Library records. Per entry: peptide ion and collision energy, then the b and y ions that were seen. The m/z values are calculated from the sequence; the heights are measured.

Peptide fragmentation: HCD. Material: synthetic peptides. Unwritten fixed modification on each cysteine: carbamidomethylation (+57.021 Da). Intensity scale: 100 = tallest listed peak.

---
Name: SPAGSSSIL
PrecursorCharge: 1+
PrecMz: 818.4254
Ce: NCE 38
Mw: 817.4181
masses: [185.092, 245.186, 256.129, 313.151, 400.183, 487.215, 574.247]
heights: [100, 11, 84, 97, 48, 9, 9]
ann: ["b2", "y2", "b3", "b4", "b5", "b6", "b7"]

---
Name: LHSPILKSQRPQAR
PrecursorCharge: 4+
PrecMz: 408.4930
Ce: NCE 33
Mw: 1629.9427
masses: [175.119, 246.156, 251.150, 324.190, 338.182, 361.884, 378.217, 421.733, 431.930, 435.235, 460.941, 471.267, 485.781, 486.284, 506.627, 542.323, 548.319, 598.865, 647.391, 690.907]
heights: [15, 3, 32, 4, 12, 3, 8, 100, 21, 9, 30, 11, 86, 43, 12, 57, 14, 19, 29, 10]
ann: ["y1", "y2", "b2", "y8 3+", "b3", "y9 3+", "y6 2+", "y7 2+", "y11 3+", "b4", "y12 3+", "y4", "y8 2+", "b13 3+", "y13 3+", "y9 2+", "b5", "y10 2+", "y11 2+", "y12 2+"]

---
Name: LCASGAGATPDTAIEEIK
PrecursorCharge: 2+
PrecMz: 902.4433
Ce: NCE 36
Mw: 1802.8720
masses: [147.113, 260.197, 274.122, 345.159, 389.239, 432.191, 489.213, 508.269, 518.282, 560.250, 617.271, 631.366, 688.308, 702.403, 789.356, 803.451, 918.478, 1015.531, 1116.578, 1187.615, 1244.637, 1315.674, 1372.695, 1459.728, 1530.765]
heights: [26, 37, 100, 26, 14, 6, 5, 5, 51, 3, 5, 29, 2, 16, 3, 38, 7, 91, 25, 9, 31, 7, 11, 9, 8]
ann: ["y1", "y2", "b2", "b3", "y3", "b4", "b5", "y9 2+", "y4", "b6", "b7", "y5", "b8", "y6", "b9", "y7", "y8", "y9", "y10", "y11", "y12", "y13", "y14", "y15", "y16"]